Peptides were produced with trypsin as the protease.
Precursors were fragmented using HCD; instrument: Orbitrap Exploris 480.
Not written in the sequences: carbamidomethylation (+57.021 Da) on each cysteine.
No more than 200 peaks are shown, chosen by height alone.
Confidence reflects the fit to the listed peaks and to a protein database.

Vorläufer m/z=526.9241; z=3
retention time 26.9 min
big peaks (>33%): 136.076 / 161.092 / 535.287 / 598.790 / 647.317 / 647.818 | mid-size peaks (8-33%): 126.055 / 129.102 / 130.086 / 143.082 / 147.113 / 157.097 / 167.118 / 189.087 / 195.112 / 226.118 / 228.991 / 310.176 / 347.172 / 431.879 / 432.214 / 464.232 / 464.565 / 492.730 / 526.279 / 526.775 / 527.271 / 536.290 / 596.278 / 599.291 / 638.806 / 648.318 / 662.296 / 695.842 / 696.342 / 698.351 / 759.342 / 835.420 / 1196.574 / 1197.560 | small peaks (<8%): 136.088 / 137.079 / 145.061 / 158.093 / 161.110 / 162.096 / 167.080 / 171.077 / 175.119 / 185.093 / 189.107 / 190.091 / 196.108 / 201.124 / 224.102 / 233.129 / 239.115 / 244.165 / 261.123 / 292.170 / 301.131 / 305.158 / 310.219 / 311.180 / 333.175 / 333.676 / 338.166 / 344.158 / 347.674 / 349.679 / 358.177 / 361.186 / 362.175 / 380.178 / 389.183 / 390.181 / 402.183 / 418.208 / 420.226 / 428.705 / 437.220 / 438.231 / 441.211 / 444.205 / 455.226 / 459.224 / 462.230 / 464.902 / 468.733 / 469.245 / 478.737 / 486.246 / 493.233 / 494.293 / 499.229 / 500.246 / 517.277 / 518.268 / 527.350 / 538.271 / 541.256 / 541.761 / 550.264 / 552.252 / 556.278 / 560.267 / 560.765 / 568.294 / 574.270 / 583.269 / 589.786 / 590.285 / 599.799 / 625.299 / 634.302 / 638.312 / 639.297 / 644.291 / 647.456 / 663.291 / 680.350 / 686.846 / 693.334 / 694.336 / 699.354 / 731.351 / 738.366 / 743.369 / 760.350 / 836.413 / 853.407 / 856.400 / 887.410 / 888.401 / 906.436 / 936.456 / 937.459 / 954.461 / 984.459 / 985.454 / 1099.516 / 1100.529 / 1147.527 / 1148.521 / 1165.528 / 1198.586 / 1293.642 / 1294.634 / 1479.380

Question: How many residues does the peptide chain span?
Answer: 13 residues in total.

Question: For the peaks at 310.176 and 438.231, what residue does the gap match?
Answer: A difference of 128.055 is observed; it matches glutamine (Q), residue mass 128.059.

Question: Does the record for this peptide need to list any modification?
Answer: No reportable modification.

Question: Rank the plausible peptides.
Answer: TSPPPYTHYPQYK
ID confidence: 0.99
Alternative assignments: none

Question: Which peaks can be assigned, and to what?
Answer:
129.102  y1-H2O
130.086  y1-NH3
136.076  immonium Y
137.079  immonium Y isotope
147.113  y1
157.097  int. SP-CO
161.092  a2
162.096  a2 isotope
167.080  int. SP-H2O
167.118  int. PP-CO
171.077  b2-H2O
185.093  int. SP
189.087  b2
190.091  b2 isotope
195.112  int. PP
226.118  int. PQ
233.129  int. PY-CO
239.115  int. TH
261.123  int. PY
301.131  int. HY
310.176  y2
311.180  y2 isotope
349.679  y5 2+
358.177  int. PPY
389.183  int. YPQ
418.208  y6 2+
420.226  y3-H2O
431.879  y10 3+
432.214  y10 3+ isotope
438.231  y3
441.211  b8 2+
455.226  int. PPPY
459.224  int. PPYT
462.230  b5-H2O
464.232  y11 3+
464.565  y11 3+ isotope
464.902  y11 3+ 2nd isotope
468.733  y7 2+
499.229  int. PYTH
517.277  y4-H2O
535.287  y4
536.290  y4 isotope
541.256  y8-H2O 2+
541.761  y8-H2O 2+ isotope
550.264  y8 2+
556.278  int. PPPYT
589.786  y9-H2O 2+
590.285  y9-H2O 2+ isotope
596.278  int. PPYTH
598.790  y9 2+
599.291  y9 2+ isotope
625.299  b6-H2O
638.312  y10-H2O 2+
638.806  y10-NH3 2+
647.317  y10 2+
647.818  y10 2+ isotope
648.318  y10 2+ 2nd isotope
662.296  int. PYTHY
693.334  int. PPPYTH
694.336  int. PPPYTH isotope
695.842  y11 2+
696.342  y11 2+ isotope
698.351  y5
699.354  y5 isotope
759.342  int. PPYTHY
760.350  int. PPYTHY isotope
936.456  y7
937.459  y7 isotope
1099.516  y8
1100.529  y8 isotope
1196.574  y9